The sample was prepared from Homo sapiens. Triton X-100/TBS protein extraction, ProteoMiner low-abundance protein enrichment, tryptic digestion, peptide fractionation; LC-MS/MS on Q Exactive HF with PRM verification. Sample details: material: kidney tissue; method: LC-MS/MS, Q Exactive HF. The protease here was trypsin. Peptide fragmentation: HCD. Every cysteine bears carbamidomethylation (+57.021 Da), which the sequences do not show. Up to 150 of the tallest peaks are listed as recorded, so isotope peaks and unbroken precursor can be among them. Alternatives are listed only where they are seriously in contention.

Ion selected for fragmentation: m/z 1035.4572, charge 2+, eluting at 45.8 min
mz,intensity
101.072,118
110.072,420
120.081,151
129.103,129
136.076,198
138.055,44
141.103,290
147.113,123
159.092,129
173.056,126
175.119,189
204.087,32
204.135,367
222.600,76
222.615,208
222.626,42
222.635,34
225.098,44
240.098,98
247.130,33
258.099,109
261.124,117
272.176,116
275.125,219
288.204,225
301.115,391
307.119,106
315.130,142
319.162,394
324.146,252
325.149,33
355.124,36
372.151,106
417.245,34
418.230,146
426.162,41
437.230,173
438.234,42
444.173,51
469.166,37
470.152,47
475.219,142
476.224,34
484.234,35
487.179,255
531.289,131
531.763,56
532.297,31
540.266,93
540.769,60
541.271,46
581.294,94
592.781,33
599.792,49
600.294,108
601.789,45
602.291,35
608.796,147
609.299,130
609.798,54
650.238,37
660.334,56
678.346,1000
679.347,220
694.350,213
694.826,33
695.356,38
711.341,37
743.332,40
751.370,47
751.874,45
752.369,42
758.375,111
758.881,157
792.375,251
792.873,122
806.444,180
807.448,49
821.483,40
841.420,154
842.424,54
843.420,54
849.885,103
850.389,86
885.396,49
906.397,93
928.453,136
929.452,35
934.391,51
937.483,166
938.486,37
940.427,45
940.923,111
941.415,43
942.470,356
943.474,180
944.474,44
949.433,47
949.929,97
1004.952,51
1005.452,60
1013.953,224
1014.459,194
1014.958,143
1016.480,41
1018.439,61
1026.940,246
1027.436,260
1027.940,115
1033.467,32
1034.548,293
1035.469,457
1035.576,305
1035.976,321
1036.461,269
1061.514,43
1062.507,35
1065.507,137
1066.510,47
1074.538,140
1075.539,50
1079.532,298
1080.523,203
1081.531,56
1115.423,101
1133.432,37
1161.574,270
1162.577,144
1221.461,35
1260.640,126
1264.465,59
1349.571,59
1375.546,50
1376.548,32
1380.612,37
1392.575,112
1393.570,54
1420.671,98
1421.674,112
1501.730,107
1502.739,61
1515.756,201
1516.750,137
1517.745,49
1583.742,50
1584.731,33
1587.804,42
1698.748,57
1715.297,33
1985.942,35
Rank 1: (carb)-EQADYCVSHMKPYVDGK (high, 99%)
PTMs: carbamylation on the N-terminus | Chemical formula: C88H132N24O30S2 | Monoisotopic mass: 2068.8983 Da | Precursor error: +0.8 ppm | Share of listed intensity explained: 45% | Organism: Homo sapiens | Precursor neutral mass: 2068.900 Da
Assigned peaks:
678.346  y6
110.072  H immonium
319.162  y3
301.115  b2
204.135  y2
1161.574  y10
1027.436  p-NH3 2+ M+1
487.179  b4
792.375  y13 2+
1026.940  p-NH3 2+
679.347  y6 M+1
136.076  Y immonium
806.444  y7
937.483  y8
418.230  y4
1162.577  y10 M+1
475.219  int PYVD
315.130  int QAD
1074.538  y9
129.103  y1-H2O
1260.640  y11
173.056  b1
147.113  y1
792.873  y13 2+ M+1
101.072  Q immonium
261.124  int PY
1027.940  p-NH3 2+ M+2
1392.575  b11
1421.674  y12 M+1
940.923  y16-NH3 2+
372.151  b3
849.885  y14 2+
1115.423  b9-H2O
1420.671  y12
949.929  y16 2+ M+1
581.294  y5
850.389  y14 2+ M+1
1264.465  b10
660.334  y6-H2O
1393.570  b11 M+1
1375.546  b11-NH3
1583.742  y13
1075.539  y9 M+1
807.448  y7 M+1
885.396  y15 2+
470.152  b4-NH3
949.433  y16 2+
940.427  y16-H2O 2+
225.098  int SH
469.166  b4-H2O
938.486  y8 M+1
1133.432  b9
650.238  b5
355.124  b3-NH3
484.234  int SHMK
476.224  int PYVD M+1
1376.548  b11-NH3 M+1